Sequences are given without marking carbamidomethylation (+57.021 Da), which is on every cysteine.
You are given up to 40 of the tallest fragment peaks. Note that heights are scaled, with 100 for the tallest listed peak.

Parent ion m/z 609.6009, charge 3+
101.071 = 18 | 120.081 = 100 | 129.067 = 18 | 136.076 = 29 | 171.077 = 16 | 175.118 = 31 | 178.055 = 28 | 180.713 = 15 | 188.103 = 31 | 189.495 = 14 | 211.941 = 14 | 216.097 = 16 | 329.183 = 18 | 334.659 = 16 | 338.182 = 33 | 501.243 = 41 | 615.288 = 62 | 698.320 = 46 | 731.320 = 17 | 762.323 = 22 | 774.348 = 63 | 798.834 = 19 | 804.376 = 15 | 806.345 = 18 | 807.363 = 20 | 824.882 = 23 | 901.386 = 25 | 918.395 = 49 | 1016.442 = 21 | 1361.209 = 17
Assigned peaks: Imm-F 120.081; Imm-Y 136.076; y1 175.118; a2 188.103; b2 216.097; y2 338.182; y3 501.243; y4 615.288; y5-CH4SO 698.320; y5 762.323; y12-CH4SO(2+) 774.348; y12(2+) 806.345; b8-NH3 901.386; b8 918.395
Peptide: NTYRPDGNFM[+15.9949]NYYR, 0.99
Modified residues: oxidation on M10
Monoisotopic mass: 1825.7842 Da
Precursor mass error: -1.8 ppm
Matched intensity: 66%
Bonds covered: 7 of 13
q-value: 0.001
Neutral mass: 1825.781 Da
Residues whose order the peaks leave open: N1-T2, Y3-N8

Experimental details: Digest: trypsin. For these measurements the instrument was Q Exactive and fragmentation was done by HCD.